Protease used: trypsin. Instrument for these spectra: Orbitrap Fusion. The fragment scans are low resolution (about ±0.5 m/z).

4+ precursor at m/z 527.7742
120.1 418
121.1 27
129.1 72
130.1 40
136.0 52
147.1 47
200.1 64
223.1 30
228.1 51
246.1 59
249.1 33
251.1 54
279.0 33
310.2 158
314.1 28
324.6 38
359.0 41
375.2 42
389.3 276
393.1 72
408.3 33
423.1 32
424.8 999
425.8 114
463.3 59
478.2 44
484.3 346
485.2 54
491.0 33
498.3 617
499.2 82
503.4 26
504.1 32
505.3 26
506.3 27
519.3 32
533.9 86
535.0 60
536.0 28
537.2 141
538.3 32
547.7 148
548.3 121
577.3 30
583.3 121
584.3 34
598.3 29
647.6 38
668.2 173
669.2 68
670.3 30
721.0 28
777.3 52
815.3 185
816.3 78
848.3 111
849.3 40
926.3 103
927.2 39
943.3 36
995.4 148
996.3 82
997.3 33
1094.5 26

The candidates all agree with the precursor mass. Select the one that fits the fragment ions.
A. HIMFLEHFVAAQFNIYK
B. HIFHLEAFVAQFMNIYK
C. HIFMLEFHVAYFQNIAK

B, HIFHLEAFVAQFMNIYK. Totals of matched b and y ions: 8 for A, 22 for B and 7 for C.

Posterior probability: 0.99
Fragment assignments: 120.1 = immonium F, 136.0 = immonium Y, 147.1 = y1, 223.1 = a2, 251.1 = b2, 310.2 = y2, 324.6 = b5^2+, 389.3 = b6^2+ or b10^3+, 423.1 = y3, 424.8 = b7^2+, 498.3 = b8^2+, 537.2 = y4, 538.3 = y4 13C, 547.7 = b9^2+, 583.3 = b10^2+, 668.2 = y5, 669.2 = y5 13C, 777.3 = b6, 815.3 = y6, 816.3 = y6 13C, 848.3 = b7, 849.3 = b7 13C, 926.3 = y7-NH3, 927.2 = y7-NH3 13C, 943.3 = y7, 995.4 = b8, 996.3 = b8 13C, 1094.5 = b9